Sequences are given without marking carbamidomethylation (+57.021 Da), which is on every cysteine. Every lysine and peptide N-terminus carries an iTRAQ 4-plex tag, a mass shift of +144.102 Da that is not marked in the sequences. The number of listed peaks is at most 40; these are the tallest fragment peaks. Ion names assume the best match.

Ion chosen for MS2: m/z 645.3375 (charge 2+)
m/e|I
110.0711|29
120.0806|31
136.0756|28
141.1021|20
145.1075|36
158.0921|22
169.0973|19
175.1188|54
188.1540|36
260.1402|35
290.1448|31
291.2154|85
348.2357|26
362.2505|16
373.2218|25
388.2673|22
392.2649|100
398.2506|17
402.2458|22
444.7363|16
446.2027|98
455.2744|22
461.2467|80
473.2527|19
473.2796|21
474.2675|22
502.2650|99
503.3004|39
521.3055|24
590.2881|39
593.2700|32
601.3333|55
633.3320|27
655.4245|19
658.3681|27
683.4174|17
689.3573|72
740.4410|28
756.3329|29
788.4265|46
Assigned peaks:
175.1188 y1 +R
461.2467 y5
590.2881 y6 +E
689.3573 y7 +V
788.4265 y8 +V
260.1402 b1 +D
373.2218 b2 +L
502.2650 b3 +E
601.3333 b4 +V
158.0921 y1-NH3
474.2675 a3
What it could be:
1) DLEVVEGSAAR: 0.90
Chemical formula: C51[13C]3H92N15[15N]O20 | Calculated monoisotopic mass: 1288.6745 Da | Explained intensity: 37% | Cleavages seen: 7 of 10 | From protein: Myosin light chain kinase, smooth muscle (MYLK, Q15746) | Protein positions: 1817-1827 | Precursor neutral mass: 1288.660 Da

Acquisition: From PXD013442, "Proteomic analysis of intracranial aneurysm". Source organism: Homo sapiens. Recorded for this sample: material: brain vessel tissue; groups in itraq mix: control and three intracranial aneurysm subgroups (pooled). The proteins underwent trypsin digestion. Spectra were recorded on LTQ Orbitrap using HCD fragmentation.